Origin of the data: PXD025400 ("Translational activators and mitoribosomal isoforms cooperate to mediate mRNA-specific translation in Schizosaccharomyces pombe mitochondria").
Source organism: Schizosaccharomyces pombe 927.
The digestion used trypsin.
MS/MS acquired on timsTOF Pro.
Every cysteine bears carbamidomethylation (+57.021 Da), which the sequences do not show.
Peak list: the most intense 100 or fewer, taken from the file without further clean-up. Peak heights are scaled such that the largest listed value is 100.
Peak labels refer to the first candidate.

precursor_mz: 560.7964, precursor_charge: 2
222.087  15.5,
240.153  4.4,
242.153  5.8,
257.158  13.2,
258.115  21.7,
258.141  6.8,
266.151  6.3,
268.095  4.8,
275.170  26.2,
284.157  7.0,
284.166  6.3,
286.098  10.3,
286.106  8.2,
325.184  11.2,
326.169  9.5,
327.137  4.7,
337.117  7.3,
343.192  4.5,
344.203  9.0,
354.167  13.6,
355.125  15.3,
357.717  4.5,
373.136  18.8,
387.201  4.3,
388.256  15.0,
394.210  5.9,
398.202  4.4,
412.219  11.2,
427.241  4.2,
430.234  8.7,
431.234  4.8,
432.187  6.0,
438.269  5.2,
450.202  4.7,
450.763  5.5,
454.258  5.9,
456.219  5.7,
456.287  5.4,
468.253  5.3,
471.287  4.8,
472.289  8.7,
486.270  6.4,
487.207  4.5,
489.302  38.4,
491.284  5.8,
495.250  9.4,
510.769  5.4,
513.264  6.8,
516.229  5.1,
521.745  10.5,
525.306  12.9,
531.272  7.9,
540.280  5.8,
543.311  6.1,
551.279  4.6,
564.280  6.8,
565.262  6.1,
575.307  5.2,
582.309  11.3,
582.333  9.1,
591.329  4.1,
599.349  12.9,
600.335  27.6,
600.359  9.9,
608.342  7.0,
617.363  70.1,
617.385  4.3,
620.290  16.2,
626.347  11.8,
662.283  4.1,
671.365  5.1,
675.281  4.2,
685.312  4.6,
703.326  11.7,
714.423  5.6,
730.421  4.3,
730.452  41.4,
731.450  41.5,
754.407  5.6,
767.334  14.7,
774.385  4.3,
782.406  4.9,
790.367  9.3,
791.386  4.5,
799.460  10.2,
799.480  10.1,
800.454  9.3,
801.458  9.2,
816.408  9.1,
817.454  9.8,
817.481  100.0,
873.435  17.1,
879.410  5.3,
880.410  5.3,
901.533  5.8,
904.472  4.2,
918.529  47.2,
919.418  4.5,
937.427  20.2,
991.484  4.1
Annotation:
- 275.170: y2
- 388.256: y3
- 489.302: y4
- 617.363: y5
- 730.452: y6
- 817.481: y7
- 918.529: y8
- 599.349: y5-H2O
- 600.335: y5-NH3
- 450.763: y8-H2O++
- 286.106: b3-H2O
- 373.136: b4-H2O
- 430.234: int(TSLQ)
- 431.234: int(TSLQ) isotope
Match: DSTSLQTLQK (secure)
Elemental formula: C46H81N13O19
Theoretical neutral mass: 1119.5772 Da
Matched intensity: 38%
Bonds covered: 7 of 9
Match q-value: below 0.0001
Protein match: Peroxisomal biogenesis factor 11 (pex11, Q10333)
Protein's organism: Schizosaccharomyces pombe
Residues whose order the peaks leave open: D1-S2, Q9-K10